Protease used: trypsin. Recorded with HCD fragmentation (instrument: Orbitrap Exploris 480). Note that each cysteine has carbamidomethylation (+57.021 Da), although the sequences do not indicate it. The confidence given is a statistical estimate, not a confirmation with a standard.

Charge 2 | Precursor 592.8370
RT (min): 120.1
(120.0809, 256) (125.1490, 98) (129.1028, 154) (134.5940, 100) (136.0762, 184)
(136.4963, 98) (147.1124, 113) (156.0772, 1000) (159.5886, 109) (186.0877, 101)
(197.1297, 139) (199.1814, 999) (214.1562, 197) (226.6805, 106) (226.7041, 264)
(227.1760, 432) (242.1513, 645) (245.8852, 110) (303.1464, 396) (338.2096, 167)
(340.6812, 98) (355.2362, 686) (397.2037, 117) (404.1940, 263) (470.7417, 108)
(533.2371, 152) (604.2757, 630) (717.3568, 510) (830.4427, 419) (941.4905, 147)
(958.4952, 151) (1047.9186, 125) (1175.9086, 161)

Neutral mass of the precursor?
1183.659 Da, the result of (m/z minus 1.00728) times 2.

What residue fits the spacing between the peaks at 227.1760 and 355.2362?
Spacing 128.0602 -> glutamine (Q), residue mass 128.0586.

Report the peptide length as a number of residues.
Its length is 10 residues.

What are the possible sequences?
- ILQLLAETFH (99%)

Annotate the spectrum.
{"120.0809": "immonium F", "156.0772": "y1", "199.1814": "a2", "214.1562": "int LQ-28", "227.1760": "b2", "242.1513": "int LQ", "303.1464": "y2", "338.2096": "b3-17", "355.2362": "b3", "404.1940": "y3", "533.2371": "y4", "604.2757": "y5", "717.3568": "y6", "830.4427": "y7", "958.4952": "y8"}

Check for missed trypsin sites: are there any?
No, none.

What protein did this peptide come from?
tRNA (34-2'-O)-methyltransferase regulator WDR6 (WDR6, Q9NNW5), residues 899 to 908.